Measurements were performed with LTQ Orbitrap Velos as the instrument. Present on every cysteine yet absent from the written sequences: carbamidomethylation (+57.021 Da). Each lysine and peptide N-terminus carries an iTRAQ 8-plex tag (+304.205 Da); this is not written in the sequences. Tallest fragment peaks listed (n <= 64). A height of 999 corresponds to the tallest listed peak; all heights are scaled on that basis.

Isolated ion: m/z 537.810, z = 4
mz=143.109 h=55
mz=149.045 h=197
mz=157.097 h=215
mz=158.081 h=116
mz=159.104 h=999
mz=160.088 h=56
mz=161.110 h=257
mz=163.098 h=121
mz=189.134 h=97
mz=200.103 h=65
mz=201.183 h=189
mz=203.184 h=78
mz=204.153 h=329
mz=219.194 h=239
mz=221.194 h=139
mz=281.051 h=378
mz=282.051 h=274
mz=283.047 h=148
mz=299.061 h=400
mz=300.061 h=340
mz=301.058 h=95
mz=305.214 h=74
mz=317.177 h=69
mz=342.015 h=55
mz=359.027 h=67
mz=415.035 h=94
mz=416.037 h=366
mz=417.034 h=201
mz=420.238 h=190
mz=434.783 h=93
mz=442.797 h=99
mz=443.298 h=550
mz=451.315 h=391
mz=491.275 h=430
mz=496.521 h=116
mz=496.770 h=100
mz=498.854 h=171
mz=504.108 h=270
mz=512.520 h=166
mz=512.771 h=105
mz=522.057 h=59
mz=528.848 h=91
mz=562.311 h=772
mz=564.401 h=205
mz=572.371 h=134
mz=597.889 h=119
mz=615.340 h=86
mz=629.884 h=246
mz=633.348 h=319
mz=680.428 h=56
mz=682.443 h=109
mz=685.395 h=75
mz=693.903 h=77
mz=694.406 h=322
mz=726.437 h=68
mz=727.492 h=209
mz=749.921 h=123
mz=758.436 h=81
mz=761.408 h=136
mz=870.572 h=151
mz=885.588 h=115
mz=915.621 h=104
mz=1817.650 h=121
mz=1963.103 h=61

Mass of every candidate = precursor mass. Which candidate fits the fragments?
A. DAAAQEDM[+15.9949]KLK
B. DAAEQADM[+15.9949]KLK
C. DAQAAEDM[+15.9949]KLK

A, namely DAAAQEDM[+15.9949]KLK. The b and y ion matches total 12 for A, 8 for B and 9 for C.

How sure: 99%
Explained peaks:
* 305.214 = cleaved tag
* 420.238 = b1
* 451.315 = y1
* 491.275 = b2
* 498.854 = y3^2
* 562.311 = b3
* 564.401 = y2
* 572.371 = y4^2
* 597.889 = y5-CH4SO^2
* 615.340 = b4-H2O
* 629.884 = y5^2
* 633.348 = b4
* 685.395 = y6-H2O^2
* 694.406 = y6^2
* 726.437 = y7-CH4SO^2
* 749.921 = y7-NH3^2
* 758.436 = y7^2
* 761.408 = b5